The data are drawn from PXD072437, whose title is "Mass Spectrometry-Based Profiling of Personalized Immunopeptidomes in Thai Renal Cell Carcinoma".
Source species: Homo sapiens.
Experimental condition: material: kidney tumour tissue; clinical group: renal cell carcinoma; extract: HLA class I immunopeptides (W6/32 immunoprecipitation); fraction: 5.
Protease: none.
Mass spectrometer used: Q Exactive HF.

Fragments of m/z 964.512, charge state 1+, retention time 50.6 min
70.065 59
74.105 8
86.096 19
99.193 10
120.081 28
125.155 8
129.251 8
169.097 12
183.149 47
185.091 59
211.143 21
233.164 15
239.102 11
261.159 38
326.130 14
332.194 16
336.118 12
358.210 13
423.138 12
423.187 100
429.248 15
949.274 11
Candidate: FLAPIPSGY, almost certain, 99%
Bond coverage: 6 of 8; Protein match: Probable small intestine urate exporter (SLC17A4, Q9Y2C5); Location: 122-130; Protein's organism: Homo sapiens; Stretches of unproven order: F1-L2, G8-Y9
Ion assignments:
| m/z | ion |
|---|---|
| 239.102 | y2 |
| 326.130 | y3 |
| 423.187 | y4 |
| 261.159 | b2 |
| 332.194 | b3 |
| 429.248 | b4 |
| 233.164 | a2 |
| 169.097 | int. AP |
| 183.149 | int. PI-28 |
| 185.091 | int. PS |
| 211.143 | int. PI |
| 70.065 | Imm-P |
| 86.096 | Imm-L/I |
| 120.081 | Imm-F |